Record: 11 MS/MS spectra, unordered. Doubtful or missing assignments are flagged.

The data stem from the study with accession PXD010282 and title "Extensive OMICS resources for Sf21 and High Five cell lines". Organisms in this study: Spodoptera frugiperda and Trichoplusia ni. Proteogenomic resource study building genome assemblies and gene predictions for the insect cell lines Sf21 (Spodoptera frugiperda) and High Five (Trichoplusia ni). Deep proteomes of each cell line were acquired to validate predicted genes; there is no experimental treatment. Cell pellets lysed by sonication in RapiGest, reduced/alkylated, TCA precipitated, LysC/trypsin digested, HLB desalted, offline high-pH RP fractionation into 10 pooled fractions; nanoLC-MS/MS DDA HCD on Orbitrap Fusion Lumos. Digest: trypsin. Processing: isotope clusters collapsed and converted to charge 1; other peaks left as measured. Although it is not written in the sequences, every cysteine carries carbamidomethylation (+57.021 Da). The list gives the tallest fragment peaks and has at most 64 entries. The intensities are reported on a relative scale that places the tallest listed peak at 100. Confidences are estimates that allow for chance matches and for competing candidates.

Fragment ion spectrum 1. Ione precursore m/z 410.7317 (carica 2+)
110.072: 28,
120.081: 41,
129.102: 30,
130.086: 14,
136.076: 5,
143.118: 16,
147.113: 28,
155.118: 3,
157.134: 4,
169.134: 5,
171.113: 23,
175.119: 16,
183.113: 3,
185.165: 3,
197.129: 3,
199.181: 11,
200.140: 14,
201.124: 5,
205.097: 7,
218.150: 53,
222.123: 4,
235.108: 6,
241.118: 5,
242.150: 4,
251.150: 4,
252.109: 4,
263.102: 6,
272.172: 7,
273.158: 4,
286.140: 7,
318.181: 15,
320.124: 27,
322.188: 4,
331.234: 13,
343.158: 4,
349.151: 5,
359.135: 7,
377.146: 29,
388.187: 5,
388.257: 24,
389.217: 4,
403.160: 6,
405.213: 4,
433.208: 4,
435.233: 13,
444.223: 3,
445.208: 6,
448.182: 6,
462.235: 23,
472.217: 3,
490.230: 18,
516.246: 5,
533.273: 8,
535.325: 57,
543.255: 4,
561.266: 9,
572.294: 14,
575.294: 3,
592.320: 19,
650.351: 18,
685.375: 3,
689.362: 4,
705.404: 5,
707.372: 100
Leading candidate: IGDFGLAK, probability 0.98
Bonds covered: 7 of 7
Annotation: 147.113 y1 | 218.150 y2 | 331.234 y3 | 388.257 y4 | 535.325 y5 | 650.351 y6 | 707.372 y7 | 171.113 b2 | 286.140 b3 | 433.208 b4 | 490.230 b5 | 129.102 y1-18 | 130.086 y1-17 | 200.140 y2-18 | 201.124 y2-17 | 689.362 y7-18 | 472.217 b5-18 | 143.118 a2 | 405.213 a4 | 462.235 a5 | 205.097 internal FG | 235.108 internal DF-28 | 242.150 internal GLA | 263.102 internal DF | 318.181 internal FGL | 320.124 internal GDF | 377.146 internal GDFG | 389.217 internal FGLA | 120.081 imm. F

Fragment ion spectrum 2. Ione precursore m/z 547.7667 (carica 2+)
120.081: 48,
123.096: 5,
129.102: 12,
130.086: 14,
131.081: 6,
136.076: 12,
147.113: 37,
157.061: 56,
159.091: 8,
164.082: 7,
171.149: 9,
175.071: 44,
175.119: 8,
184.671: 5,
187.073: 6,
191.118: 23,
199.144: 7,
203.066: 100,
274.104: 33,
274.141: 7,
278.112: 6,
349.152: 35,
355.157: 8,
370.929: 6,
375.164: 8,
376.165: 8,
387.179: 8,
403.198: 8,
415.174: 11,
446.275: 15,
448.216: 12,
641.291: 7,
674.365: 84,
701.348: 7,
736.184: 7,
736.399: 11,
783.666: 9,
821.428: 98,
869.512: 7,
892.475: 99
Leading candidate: SDAFNNWLK, probability 0.85 / anything else, probability 0.15
Bonds covered: 5 of 8
Protein match: Testis-expressed protein 10 (LOC113498245, A0A7E5W066)
Position in protein: 528-536
Annotation: 147.113 y1 | 446.275 y3 | 674.365 y5 | 821.428 y6 | 892.475 y7 | 203.066 b2 | 274.104 b3 | 129.102 y1-18 | 130.086 y1-17 | 175.071 a2 | 187.073 internal DA | 376.165 internal FNN | 415.174 internal NNW | 120.081 imm. F | 159.091 imm. W

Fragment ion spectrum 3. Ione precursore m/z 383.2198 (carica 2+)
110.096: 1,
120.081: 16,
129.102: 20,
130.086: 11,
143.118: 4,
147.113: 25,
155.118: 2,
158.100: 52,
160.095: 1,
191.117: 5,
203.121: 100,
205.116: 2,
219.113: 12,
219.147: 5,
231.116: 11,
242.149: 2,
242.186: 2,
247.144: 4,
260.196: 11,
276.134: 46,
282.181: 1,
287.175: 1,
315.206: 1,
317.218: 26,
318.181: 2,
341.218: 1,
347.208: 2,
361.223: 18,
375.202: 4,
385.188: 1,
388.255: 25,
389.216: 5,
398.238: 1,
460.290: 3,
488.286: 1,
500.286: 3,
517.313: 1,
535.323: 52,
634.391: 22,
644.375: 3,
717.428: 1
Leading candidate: MVFAGLK, probability 0.95
Bonds covered: 6 of 6
Annotation: 147.113 y1 | 260.196 y2 | 317.218 y3 | 388.255 y4 | 535.323 y5 | 634.391 y6 | 231.116 b2 | 129.102 y1-18 | 130.086 y1-17 | 242.186 y2-18 | 203.121 a2 | 191.117 internal FA-28 | 219.113 internal FA | 219.147 internal VF-28 | 242.149 internal AGL | 247.144 internal VF | 276.134 internal FAG | 318.181 internal VFA | 375.202 internal VFAG | 389.216 internal FAGL | 120.081 imm. F

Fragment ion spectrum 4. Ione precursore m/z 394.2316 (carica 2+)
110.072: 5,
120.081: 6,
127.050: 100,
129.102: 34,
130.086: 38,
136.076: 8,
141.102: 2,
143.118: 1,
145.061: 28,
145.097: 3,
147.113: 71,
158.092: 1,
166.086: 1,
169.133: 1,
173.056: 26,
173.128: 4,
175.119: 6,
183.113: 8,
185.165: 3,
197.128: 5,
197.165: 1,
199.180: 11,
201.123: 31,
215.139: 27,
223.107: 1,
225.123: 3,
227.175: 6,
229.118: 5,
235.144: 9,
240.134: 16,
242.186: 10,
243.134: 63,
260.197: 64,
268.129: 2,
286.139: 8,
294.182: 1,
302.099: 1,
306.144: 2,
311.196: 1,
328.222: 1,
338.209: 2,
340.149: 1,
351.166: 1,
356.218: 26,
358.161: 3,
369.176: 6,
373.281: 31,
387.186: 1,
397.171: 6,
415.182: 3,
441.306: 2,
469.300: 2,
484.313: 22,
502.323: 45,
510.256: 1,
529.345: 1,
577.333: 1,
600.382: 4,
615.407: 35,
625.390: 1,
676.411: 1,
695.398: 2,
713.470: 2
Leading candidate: GDLEILK, probability 0.60 / GDIELLK, probability 0.20 / anything else, probability 0.20
Annotation (first sequence): 147.113 y1 | 260.197 y2 | 373.281 y3 | 502.323 y4 | 615.407 y5 | 173.056 b2 | 286.139 b3 | 415.182 b4 | 129.102 y1-18 | 130.086 y1-17 | 242.186 y2-18 | 484.313 y4-18 | 268.129 b3-18 | 397.171 b4-18 | 510.256 b5-18 | 145.061 a2 | 387.186 a4 | 199.180 internal IL-28 | 201.123 internal DL-28 | 215.139 internal LE-28 | 225.123 internal LE-18 | 227.175 internal IL | 229.118 internal DL | 243.134 internal LE | 338.209 internal LEI-18 | 340.149 internal DLE-18 | 356.218 internal LEI | 358.161 internal DLE | 469.300 internal LEIL

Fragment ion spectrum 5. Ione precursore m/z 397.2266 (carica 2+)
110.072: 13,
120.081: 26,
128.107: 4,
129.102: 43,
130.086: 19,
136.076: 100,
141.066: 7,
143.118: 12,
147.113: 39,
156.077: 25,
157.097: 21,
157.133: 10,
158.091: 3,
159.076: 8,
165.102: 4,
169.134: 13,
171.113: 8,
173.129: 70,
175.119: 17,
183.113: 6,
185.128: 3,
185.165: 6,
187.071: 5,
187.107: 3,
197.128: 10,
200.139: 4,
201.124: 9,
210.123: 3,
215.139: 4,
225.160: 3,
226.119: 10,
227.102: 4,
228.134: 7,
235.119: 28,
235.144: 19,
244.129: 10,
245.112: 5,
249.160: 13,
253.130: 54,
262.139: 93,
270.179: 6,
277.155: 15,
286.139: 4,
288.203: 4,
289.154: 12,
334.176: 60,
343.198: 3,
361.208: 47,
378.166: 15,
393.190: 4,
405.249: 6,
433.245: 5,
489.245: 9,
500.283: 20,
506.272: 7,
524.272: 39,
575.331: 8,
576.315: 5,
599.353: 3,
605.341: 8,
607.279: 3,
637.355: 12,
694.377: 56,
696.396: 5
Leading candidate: VGLYVDK, probability 0.95
Bonds covered: 6 of 6
Annotation: 147.113 y1 | 262.139 y2 | 361.208 y3 | 524.272 y4 | 637.355 y5 | 694.377 y6 | 157.097 b2 | 270.179 b3 | 433.245 b4 | 130.086 y1-17 | 244.129 y2-18 | 245.112 y2-17 | 343.198 y3-18 | 129.102 a2 | 405.249 a4 | 143.118 internal GL-28 | 171.113 internal GL | 249.160 internal LY-28 | 277.155 internal LY | 334.176 internal GLY | 378.166 internal YVD | 136.076 imm. Y

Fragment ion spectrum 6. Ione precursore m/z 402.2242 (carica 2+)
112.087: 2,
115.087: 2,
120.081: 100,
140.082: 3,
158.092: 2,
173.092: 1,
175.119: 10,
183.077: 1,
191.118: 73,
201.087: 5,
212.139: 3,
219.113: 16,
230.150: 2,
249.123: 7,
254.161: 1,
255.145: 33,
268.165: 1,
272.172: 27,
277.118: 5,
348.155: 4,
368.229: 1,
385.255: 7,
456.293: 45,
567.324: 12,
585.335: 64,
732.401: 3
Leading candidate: AFEAIPR, probability 0.95
Bonds covered: 6 of 6
Annotation: 175.119 y1 | 272.172 y2 | 385.255 y3 | 456.293 y4 | 585.335 y5 | 732.401 y6 | 219.113 b2 | 348.155 b3 | 158.092 y1-17 | 254.161 y2-18 | 255.145 y2-17 | 368.229 y3-17 | 567.324 y5-18 | 191.118 a2 | 173.092 internal EA-28 | 183.077 internal EA-18 | 201.087 internal EA | 249.123 internal FE-28 | 277.118 internal FE | 112.087 imm. R-17 | 120.081 imm. F

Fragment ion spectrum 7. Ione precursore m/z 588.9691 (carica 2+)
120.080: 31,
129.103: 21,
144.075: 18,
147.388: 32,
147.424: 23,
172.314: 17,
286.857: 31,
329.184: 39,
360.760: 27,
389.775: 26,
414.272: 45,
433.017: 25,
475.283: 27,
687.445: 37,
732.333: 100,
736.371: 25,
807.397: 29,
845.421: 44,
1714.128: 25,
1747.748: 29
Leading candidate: unassigned

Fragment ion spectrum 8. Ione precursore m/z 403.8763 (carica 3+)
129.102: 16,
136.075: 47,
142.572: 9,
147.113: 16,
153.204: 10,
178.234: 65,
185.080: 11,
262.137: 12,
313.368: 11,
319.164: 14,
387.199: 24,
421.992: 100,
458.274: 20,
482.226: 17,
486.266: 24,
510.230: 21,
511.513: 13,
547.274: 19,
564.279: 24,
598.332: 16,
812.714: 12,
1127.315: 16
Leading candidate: TREVLTTM(ox)DK, probability 0.95
Bonds covered: 5 of 9
Protein match: Membrane-associated protein Hem (LOC113500624, A0A7E5W9A4)
Position in protein: 668-677
Annotation: 147.113 y1 | 262.137 y2 | 510.230 y4 | 387.199 b3 | 486.266 b4 | 129.102 y1-18 | 547.274 y5-64 | 458.274 a4

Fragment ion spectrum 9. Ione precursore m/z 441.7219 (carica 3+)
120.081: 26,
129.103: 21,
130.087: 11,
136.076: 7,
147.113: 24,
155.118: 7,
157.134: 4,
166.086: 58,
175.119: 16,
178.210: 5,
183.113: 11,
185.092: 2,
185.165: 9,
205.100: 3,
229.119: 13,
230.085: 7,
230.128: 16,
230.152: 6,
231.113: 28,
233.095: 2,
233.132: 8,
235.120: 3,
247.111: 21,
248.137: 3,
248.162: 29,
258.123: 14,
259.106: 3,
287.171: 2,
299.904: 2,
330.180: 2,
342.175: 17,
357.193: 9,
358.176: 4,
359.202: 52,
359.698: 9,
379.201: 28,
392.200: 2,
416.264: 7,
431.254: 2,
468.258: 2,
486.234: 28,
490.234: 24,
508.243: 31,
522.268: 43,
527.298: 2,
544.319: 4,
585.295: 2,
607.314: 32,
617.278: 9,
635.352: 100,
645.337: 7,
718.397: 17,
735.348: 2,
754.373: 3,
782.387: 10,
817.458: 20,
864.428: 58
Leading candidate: unassigned

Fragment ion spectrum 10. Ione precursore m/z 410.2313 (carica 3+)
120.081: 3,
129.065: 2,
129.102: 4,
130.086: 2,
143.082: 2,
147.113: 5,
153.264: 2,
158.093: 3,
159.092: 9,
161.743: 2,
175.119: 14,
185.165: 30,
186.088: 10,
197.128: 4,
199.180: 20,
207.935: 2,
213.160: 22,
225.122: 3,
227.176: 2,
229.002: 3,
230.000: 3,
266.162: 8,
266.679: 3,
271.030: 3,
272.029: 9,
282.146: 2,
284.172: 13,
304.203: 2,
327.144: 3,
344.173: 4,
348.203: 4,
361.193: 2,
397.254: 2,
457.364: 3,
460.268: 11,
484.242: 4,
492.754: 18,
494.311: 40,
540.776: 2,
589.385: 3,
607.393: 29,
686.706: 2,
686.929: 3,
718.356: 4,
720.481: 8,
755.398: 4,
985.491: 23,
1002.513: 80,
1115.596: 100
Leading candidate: LLQREEVWR, probability 0.90
Bonds covered: 5 of 8
Protein match: Serine/threonine protein phosphatase 2A regulatory subunit (LOC113498663, A0A7E5W221)
Position in protein: 483-491
Annotation: 175.119 y1 | 460.268 y3 | 718.356 y5 | 1002.513 y7 | 1115.596 y8 | 227.176 b2 | 158.093 y1-17 | 344.173 y2-17 | 985.491 y7-17 | 492.754 y7-18(2+) | 494.311 b4-17 | 199.180 a2 | 159.092 imm. W

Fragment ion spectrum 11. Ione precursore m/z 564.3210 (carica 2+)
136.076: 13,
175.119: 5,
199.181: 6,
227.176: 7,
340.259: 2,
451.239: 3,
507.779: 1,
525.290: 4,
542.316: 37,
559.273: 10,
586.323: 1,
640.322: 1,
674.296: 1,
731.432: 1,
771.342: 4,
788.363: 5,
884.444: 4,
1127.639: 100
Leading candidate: LLLMDPNRR, probability 0.95
Bonds covered: 5 of 8
Annotation: 175.119 y1 | 542.316 y4 | 451.239 y7(2+) | 507.779 y8(2+) | 227.176 b2 | 340.259 b3 | 586.323 b5 | 525.290 y4-17 | 640.322 y5-17 | 884.444 y7-17 | 199.181 a2 | 1127.639 p